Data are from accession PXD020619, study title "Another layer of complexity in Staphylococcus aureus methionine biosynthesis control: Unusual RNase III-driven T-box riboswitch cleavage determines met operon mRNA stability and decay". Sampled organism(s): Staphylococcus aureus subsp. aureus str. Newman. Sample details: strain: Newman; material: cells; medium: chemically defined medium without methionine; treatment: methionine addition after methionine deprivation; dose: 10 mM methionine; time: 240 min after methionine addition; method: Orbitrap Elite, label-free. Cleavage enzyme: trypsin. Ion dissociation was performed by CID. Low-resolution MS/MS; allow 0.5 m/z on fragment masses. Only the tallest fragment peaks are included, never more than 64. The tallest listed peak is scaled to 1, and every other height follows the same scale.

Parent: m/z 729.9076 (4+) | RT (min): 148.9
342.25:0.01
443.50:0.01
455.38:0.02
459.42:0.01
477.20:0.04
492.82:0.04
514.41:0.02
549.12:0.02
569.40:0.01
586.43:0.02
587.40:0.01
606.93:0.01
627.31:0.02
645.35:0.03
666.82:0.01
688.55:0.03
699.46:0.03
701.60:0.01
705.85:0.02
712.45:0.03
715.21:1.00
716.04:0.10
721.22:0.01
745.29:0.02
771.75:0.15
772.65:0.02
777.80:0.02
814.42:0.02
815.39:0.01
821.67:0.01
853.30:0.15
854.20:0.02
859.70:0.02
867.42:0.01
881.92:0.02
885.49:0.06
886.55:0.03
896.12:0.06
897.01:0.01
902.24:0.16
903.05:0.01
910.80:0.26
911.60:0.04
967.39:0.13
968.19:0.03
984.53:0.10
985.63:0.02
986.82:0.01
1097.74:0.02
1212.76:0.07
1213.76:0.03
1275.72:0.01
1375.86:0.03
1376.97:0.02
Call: (cam)-GVQLMLDAVIDYLPSPLDVKPIIGHR (prob. 70%)
Measured neutral mass: 2915.601 Da
Fragment ions: {"715.21": "y13 2+", "910.80": "y16 2+", "902.24": "y24 3+ or y16-NH3 2+", "853.30": "y15 2+", "771.75": "y14 2+", "967.39": "y17 2+", "984.53": "b9", "1212.76": "b11", "885.49": "b8", "477.20": "y13 3+", "492.82": "b9 2+", "645.35": "y17 3+", "1213.76": "b11 13C", "699.46": "b6", "886.55": "b8 13C", "1375.86": "b12", "814.42": "b7", "985.63": "b9 13C", "455.38": "b4", "586.43": "b5", "1376.97": "b12 13C", "815.39": "b7 13C", "587.40": "b5 13C"}